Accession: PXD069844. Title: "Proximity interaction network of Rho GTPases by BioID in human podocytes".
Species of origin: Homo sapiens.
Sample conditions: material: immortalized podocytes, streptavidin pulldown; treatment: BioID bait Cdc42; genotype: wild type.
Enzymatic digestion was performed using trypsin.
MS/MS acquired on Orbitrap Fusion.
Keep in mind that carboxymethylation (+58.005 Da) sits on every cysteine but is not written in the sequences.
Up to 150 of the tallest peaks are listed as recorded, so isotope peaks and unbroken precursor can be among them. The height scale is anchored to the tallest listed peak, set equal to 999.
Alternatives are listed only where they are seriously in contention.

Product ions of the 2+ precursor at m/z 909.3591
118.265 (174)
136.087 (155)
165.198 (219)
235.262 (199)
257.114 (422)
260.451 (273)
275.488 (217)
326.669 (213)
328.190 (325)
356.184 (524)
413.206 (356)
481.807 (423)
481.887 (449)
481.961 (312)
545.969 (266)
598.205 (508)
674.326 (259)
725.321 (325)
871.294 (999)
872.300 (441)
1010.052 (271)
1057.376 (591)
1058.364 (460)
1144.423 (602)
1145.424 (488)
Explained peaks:
598.205  y4
871.294  y7 +GSE
1057.376  y8 +W
1144.423  y9 +S
257.114  b2 +[+27.9949]-LD
356.184  b3 +V
413.206  b4 +G
674.326  b6 +NF
328.190  a3
872.300  y7 M+1
1145.424  y9 M+1
Possible identities:
  [+27.9949]-LDVGNFSWGSECCTR [90%]
Precursor error: +0.2 ppm; Intensity explained: 58%; Cleavages seen: 7 of 14; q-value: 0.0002; Protein's organism: Homo sapiens; Precursor neutral mass: 1816.704 Da